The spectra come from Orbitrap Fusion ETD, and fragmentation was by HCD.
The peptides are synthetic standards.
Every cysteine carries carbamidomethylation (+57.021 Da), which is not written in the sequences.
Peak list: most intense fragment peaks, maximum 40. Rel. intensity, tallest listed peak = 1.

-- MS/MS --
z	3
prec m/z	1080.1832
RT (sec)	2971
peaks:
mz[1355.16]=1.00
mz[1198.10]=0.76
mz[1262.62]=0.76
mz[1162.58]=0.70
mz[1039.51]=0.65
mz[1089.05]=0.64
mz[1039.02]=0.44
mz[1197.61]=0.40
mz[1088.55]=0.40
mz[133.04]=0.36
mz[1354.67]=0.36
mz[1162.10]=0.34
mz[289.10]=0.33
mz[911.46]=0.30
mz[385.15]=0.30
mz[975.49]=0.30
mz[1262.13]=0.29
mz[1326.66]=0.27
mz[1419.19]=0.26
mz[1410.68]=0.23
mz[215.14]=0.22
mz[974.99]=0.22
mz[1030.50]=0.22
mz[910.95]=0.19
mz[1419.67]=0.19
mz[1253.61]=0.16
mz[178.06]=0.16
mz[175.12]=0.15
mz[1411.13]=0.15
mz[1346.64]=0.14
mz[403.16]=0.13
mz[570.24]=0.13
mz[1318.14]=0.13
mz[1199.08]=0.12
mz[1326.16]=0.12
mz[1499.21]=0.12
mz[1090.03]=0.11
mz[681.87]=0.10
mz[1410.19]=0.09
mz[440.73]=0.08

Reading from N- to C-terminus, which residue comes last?
Arginine, symbol R.

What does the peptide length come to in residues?
Residues: 26.

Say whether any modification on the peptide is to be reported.
No, none.

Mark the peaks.
175.12 (y1 +R), 440.73 (y6++), 681.87 (y10++), 910.95 (y14++), 974.99 (y15++ +Q), 1039.02 (y16++ +Q), 1088.55 (y17++ +V), 1162.10 (y18++ +F), 1197.61 (y19++ +A), 1262.13 (y20++ +E), 1326.16 (y21++ +Q), 1354.67 (y22++ +G), 403.16 (b3 +ELC), 1030.50 (y16-NH3++), 1253.61 (y20-NH3++), 1410.19 (y23-NH3++), 385.15 (b3-H2O), 570.24 (b5-H2O), 215.14 (a2), 133.04 (imm. C(cam)), 911.46 (y14++ iso1), 975.49 (y15++ iso1), 1039.51 (y16++ iso1), 1089.05 (y17++ iso1), 1162.58 (y18++ iso1), 1198.10 (y19++ iso1), 1262.62 (y20++ iso1), 1326.66 (y21++ iso1), 1355.16 (y22++ iso1), 1410.68 (y23-NH3++ iso1)

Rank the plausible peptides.
1. ELCQGQEAFVQQSQNELQQIRLCFER (confident)

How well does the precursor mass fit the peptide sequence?
Using the theoretical m/z of 1080.1838, one obtains an error of -0.5 ppm.

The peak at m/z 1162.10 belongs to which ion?
Peak m/z 1162.10 -> y18++: the last 18 residues (FVQQSQNELQQIRLCFER), charge 2+.

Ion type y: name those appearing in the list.
y1, y6, y10, y14, y15, y16, y17, y18, y19, y20, y21 and y22.